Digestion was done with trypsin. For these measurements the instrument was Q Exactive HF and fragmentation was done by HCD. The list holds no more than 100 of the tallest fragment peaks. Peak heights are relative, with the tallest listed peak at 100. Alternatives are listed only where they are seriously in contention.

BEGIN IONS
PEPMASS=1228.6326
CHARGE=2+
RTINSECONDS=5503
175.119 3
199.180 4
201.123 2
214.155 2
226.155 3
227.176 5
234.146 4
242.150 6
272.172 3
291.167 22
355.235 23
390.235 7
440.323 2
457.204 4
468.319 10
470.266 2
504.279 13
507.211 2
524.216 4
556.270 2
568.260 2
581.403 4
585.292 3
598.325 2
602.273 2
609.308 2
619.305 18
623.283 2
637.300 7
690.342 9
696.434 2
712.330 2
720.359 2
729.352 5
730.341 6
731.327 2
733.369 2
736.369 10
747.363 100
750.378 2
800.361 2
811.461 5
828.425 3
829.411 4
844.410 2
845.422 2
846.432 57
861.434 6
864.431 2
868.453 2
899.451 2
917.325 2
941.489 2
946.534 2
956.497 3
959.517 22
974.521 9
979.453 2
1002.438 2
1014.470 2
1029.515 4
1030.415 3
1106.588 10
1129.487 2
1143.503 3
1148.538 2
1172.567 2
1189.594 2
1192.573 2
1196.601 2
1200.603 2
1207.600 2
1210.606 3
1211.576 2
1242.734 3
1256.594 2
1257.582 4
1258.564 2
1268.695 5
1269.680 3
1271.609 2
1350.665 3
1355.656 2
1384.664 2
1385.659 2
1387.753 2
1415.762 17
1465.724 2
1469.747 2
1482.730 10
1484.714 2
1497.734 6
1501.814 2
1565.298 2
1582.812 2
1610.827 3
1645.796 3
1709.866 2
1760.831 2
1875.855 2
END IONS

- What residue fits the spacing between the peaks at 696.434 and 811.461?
  A residue mass of 115.027, that of aspartate (D), matches the observed gap of 115.027.

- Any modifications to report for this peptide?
  Yes - trioxidation on C11.

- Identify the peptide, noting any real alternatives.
  IIQLLDDYPKC[Trioxidation]FIVGADNVGSK
Confidence: good

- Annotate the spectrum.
  234.146 y(2); 291.167 y(3); 390.235 y(4); 504.279 y(5); 619.305 y(6); 690.342 y(7); 747.363 y(8); 846.432 y(9); 959.517 y(10); 1106.588 y(11); 1257.582 y(12); 1482.730 y(14); 1645.796 y(15); 1760.831 y(16); 1875.855 y(17); 227.176 b(2); 355.235 b(3); 468.319 b(4); 581.403 b(5); 696.434 b(6); 811.461 b(7); 974.521 b(8); 1350.665 b(11); 1497.734 b(12); 1610.827 b(13); 602.273 y(6)-17; 729.352 y(8)-18; 730.341 y(8)-17; 828.425 y(9)-18; 829.411 y(9)-17; 199.180 a(2); 440.323 a(4); 946.534 a(8); 1469.747 a(12); 214.155 IQ-28 internal; 226.155 PK internal; 242.150 IQ internal; 470.266 QLLD internal; 507.211 LDDY internal; 524.216 PKC[Trioxidation]F internal; 637.300 PKC[Trioxidation]FI internal; 736.369 PKC[Trioxidation]FIV internal